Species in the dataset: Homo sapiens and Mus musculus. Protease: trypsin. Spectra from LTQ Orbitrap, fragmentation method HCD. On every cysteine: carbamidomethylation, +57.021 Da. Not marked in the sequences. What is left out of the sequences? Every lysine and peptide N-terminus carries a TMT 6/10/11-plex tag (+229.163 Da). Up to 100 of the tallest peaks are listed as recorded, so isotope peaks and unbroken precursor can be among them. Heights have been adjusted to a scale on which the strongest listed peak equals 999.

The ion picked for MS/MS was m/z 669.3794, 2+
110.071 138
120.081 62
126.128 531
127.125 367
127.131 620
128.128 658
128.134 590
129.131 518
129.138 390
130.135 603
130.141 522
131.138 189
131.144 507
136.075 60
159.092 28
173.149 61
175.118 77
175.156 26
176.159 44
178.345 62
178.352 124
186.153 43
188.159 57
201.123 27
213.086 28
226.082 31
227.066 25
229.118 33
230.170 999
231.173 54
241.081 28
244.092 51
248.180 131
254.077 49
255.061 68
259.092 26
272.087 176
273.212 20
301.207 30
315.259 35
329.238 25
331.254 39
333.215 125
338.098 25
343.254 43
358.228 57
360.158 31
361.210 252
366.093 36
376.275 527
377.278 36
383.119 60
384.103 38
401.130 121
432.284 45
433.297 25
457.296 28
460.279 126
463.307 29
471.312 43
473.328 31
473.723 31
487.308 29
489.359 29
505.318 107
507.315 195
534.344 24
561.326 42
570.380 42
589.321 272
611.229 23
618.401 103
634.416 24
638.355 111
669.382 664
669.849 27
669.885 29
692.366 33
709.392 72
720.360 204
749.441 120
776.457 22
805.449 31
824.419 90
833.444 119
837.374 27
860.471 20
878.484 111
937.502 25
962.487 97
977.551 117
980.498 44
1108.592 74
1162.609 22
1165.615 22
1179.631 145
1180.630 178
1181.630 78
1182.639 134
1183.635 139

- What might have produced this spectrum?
  MVEMLEK (0.99)

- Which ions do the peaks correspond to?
  y1 (376.275), y2 (505.318), y3 (618.401), y4 (749.441), y5 (878.484), y6 (977.551), b1 (361.210), b2 (460.279), b3 (589.321), b4 (720.360), b5 (833.444), b6 (962.487), y2-H2O (487.308), y5-H2O (860.471), a1 (333.215), a2 (432.284), a3 (561.326), a4 (692.366), a5 (805.449), precursor^2 (669.382), VEM internal (360.158), intact tag (230.170), reporter ion (126.128), reporter ion (127.125), reporter ion (127.131), reporter ion (128.128), reporter ion (128.134), reporter ion (129.131), reporter ion (129.138), reporter ion (130.135), reporter ion (130.141), reporter ion (131.138), reporter ion (131.144), intact tag 13C (231.173), y1 13C (377.278), precursor^2 13C (669.885)

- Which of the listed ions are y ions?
  y1, y2, y3, y4, y5 and y6.

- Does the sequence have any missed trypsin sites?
  None were missed.

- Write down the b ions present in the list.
  b1, b2, b3, b4, b5 and b6.